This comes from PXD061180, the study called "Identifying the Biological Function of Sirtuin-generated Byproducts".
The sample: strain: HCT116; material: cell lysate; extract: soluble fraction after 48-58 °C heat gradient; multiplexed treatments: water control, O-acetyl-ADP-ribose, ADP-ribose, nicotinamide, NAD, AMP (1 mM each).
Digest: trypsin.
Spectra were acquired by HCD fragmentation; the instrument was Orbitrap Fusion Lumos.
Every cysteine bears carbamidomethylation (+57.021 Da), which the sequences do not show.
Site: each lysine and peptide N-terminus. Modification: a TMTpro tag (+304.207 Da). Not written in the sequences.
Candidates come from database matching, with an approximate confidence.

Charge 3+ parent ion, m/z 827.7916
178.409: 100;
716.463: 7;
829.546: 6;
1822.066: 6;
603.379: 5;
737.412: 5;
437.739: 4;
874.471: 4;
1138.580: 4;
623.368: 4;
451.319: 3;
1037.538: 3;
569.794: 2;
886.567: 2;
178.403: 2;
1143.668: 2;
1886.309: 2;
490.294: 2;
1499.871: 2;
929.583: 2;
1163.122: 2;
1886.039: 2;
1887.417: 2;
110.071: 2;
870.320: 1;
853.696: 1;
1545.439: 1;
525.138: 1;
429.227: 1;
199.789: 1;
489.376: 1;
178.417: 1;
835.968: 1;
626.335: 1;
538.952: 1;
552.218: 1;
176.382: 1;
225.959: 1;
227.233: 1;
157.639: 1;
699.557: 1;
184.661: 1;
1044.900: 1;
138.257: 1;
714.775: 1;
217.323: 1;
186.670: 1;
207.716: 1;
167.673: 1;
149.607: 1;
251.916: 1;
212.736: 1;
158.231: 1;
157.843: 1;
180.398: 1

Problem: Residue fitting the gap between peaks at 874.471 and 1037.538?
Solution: Taking the difference yields 163.067, in agreement with tyrosine (Y), residue mass 163.063.

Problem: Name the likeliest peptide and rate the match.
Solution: GGAIIIGQESITYHNGDK
Match confidence: confident, 99%

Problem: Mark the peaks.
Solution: 716.463 b5 | 829.546 b6 | 603.379 b4 | 737.412 y4 | 437.739 y5 2+ | 874.471 y5 | 1138.580 y7 | 623.368 y3 | 451.319 y1 | 1037.538 y6 | 569.794 y7 2+ | 886.567 b7 | 1143.668 b9 | 490.294 b3 | 110.071 H immonium | 429.227 y5-NH3 2+ | 626.335 y8 2+

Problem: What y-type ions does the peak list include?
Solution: y1, y3, y4, y5, y6, y7 and y8.

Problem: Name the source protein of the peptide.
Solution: DNA damage-binding protein 1 (DDB1, Q16531), residues 227 to 244.

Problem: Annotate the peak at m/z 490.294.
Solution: m/z 490.294 represents b3, namely the first 3 residues (GGA), charge 1+.

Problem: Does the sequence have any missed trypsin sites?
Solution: Count: 0.